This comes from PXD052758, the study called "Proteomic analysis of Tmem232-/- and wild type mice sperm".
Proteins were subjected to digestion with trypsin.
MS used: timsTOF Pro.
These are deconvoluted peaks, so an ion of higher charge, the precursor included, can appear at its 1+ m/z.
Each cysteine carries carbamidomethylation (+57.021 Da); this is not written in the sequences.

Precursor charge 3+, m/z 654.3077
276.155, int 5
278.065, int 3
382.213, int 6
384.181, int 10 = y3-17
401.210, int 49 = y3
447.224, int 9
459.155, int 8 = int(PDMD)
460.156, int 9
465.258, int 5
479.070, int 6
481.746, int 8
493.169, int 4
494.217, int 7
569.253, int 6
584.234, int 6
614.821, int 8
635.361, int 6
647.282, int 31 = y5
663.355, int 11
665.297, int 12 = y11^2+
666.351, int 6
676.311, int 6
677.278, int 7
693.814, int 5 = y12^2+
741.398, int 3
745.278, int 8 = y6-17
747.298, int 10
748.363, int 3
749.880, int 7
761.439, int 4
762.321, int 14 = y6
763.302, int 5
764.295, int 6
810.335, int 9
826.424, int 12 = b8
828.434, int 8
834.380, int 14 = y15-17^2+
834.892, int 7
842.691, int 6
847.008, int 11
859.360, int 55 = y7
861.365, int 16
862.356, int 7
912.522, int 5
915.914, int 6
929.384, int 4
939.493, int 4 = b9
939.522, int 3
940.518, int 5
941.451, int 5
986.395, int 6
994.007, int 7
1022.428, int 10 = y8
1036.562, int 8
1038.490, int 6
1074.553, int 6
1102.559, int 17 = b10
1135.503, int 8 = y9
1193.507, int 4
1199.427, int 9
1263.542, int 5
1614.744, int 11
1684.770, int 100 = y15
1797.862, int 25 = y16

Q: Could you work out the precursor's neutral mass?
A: Neutral mass: 1959.901 Da; formula: (m/z − 1.00728) × 3.

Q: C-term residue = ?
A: R, that is, arginine.

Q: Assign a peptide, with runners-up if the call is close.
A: YIANLGHGLYPDMDPER
Chance of being right: 99%

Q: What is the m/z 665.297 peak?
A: It is y11^2+ at m/z 665.297: the last 11 residues (HGLYPDMDPER), charge 2+.

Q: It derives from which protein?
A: Uroporphyrinogen decarboxylase (Urod, P70697), residues 333 to 349.